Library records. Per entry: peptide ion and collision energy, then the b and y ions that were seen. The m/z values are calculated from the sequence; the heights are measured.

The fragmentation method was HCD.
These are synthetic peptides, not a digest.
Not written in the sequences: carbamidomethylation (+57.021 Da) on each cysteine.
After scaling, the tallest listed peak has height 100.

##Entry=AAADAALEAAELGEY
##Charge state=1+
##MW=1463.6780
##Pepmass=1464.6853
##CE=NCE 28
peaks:
143.08	1% = b2+
182.08	1% = y1+
214.12	2% = b3+
329.15	11% = b4+
368.15	1% = y3+
400.18	21% = b5+
471.22	42% = b6+
481.23	5% = y4+
584.30	44% = b7+
681.31	3% = y6+
713.35	94% = b8+
752.35	5% = y7+
784.38	100% = b9+
855.42	65% = b10+
881.39	6% = y8+
984.46	67% = b11+
994.47	4% = y9+
1065.51	1% = y10+
1097.55	16% = b12+
1136.55	3% = y11+
1154.57	9% = b13+
1283.61	5% = b14+

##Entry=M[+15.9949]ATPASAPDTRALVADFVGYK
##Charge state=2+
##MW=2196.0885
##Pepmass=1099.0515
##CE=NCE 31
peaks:
147.11	23% = y1+
219.08	74% = b2+
310.18	29% = y2+
320.13	26% = b3+
367.20	58% = y3+
466.27	28% = y4+
613.33	32% = y5+
670.37	9% = y12++
776.41	7% = y14++
799.40	9% = y7+
939.49	100% = y18++
990.02	11% = y19++
1339.74	32% = y12+
1551.82	37% = y14+
1877.98	29% = y18+

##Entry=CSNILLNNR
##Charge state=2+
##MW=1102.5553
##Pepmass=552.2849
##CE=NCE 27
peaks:
175.12	3% = y1+
248.07	29% = b2+
289.16	6% = y2+
362.11	40% = b3+
371.73	1% = y6++
403.20	30% = y3+
428.75	1% = y7++
475.20	28% = b4+
516.29	62% = y4+
588.28	8% = b5+
629.37	100% = y5+
701.37	2% = b6+
742.46	24% = y6+
856.50	35% = y7+
929.45	1% = b8+
943.53	9% = y8+

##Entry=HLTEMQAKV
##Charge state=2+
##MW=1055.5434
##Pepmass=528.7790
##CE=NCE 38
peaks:
118.09	14% = y1+
246.18	37% = y2+
251.15	100% = b2+
317.22	16% = y3+
352.20	16% = b3+
481.24	45% = b4+
612.28	24% = b5+
740.34	25% = b6+
806.41	13% = y7+
811.38	13% = b7+

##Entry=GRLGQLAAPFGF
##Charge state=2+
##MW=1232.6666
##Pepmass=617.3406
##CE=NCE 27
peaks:
166.09	10% = y1+
214.13	1% = b2+
223.11	15% = y2+
313.19	1% = b6++
327.21	1% = b3+
348.71	2% = b7++
370.18	5% = y3+
384.23	5% = b8++
384.24	5% = b4+
432.76	10% = b9++
467.23	64% = y4+
506.29	3% = b10++
512.29	3% = b5+
534.80	7% = b11++
538.27	13% = y5+
609.30	1% = y6+
625.38	6% = b6+
696.42	20% = b7+
722.39	1% = y7+
767.45	100% = b8+
864.51	1% = b9+
1011.57	16% = b10+
1020.55	1% = y10+
1068.59	8% = b11+

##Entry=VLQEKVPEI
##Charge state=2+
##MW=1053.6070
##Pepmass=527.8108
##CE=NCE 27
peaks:
132.10	40% = y1+
213.16	73% = b2+
261.14	6% = y2+
341.22	16% = b3+
358.20	100% = y3+
397.74	3% = b7++
421.73	39% = y7++
457.27	12% = y4+
462.26	10% = b8++
470.26	12% = b4+
478.28	28% = y8++
585.36	15% = y5+
598.36	27% = b5+
697.42	70% = b6+
714.40	49% = y6+
794.48	5% = b7+
842.46	91% = y7+
923.52	33% = b8+
955.55	13% = y8+

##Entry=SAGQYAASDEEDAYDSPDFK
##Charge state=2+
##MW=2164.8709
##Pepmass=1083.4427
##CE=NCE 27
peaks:
147.11	6% = y1+
159.08	28% = b2+
216.10	7% = b3+
294.18	31% = y2+
344.16	51% = b4+
506.26	71% = y4+
507.22	33% = b5+
578.26	30% = b6+
593.29	73% = y5+
649.29	25% = b7+
708.32	43% = y6+
736.33	9% = b8+
851.35	5% = b9+
871.38	34% = y7+
911.87	9% = y16++
942.42	29% = y8+
1057.45	31% = y9+
1186.49	25% = y10+
1224.47	6% = b12+
1295.50	7% = b13+
1315.53	26% = y11+
1430.56	46% = y12+
1458.57	4% = b14+
1517.59	100% = y13+
1573.59	5% = b15+
1588.63	93% = y14+
1659.67	68% = y15+
1822.73	24% = y16+

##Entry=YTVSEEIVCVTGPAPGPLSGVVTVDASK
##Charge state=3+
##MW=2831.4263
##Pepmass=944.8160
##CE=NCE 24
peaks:
147.11	1% = y1+
234.14	3% = y2+
305.18	3% = y3+
420.21	8% = y4+
519.28	4% = y5+
586.83	8% = y12++
620.33	7% = y6+
663.87	100% = y14++
709.30	6% = b6+
719.39	7% = y7+
747.91	9% = y16++
776.42	17% = y17++
822.39	7% = b7+
826.95	13% = y18++
875.48	12% = y9+
876.48	8% = y19++
921.46	8% = b8+
956.50	6% = y20++
962.52	10% = y10+
1006.03	6% = y21++
1172.65	12% = y12+
1180.56	5% = b10+
1229.67	6% = y13+
1281.60	3% = b11+
1326.73	49% = y14+
1338.62	4% = b12+
1494.82	6% = y16+
1506.71	6% = b14+

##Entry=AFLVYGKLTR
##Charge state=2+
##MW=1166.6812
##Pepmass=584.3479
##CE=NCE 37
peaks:
175.12	13% = y1+
219.11	87% = b2+
276.17	5% = y2+
287.69	2% = y5++
332.20	36% = b3+
369.22	17% = y6++
389.25	7% = y3+
418.75	7% = y7++
431.27	2% = b4+
475.30	4% = y8++
517.35	6% = y4+
548.83	2% = y9++
574.37	48% = y5+
737.43	100% = y6+
836.50	55% = y7+
892.53	1% = b8+
949.58	27% = y8+
1096.65	1% = y9+

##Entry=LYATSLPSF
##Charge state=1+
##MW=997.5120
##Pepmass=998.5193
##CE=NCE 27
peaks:
166.09	1% = y1+
253.12	7% = y2+
277.15	12% = b2+
348.19	13% = b3+
350.17	100% = y3+
449.24	10% = b4+
463.26	21% = y4+
536.27	27% = b5+
649.36	21% = b6+
651.33	2% = y6+
722.37	2% = y7+
746.41	1% = b7+
833.44	1% = b8+

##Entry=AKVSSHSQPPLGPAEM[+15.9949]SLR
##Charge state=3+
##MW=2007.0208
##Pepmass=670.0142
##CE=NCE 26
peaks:
175.12	1% = y1+
200.14	7% = b2+
299.21	1% = b3+
375.24	1% = y3+
410.21	28% = y7++
413.21	7% = b8++
438.72	16% = y8++
461.74	21% = b9++
510.27	15% = b10++
522.27	4% = y4+
543.78	6% = y10++
566.81	26% = b11++
592.31	100% = y11++
595.32	28% = b12++
610.33	3% = b6+
643.85	1% = b13++
651.31	7% = y5+
679.36	4% = b14++
697.36	3% = b7+
722.35	7% = y6+
768.39	1% = y14++
811.90	2% = y15++
819.40	26% = y7+
825.42	42% = b8+
855.42	6% = y16++
876.42	35% = y8+
904.95	21% = y17++
922.47	1% = b9+
989.51	7% = y9+
1086.56	10% = y10+
1132.61	7% = b11+
1183.61	8% = y11+
1189.63	9% = b12+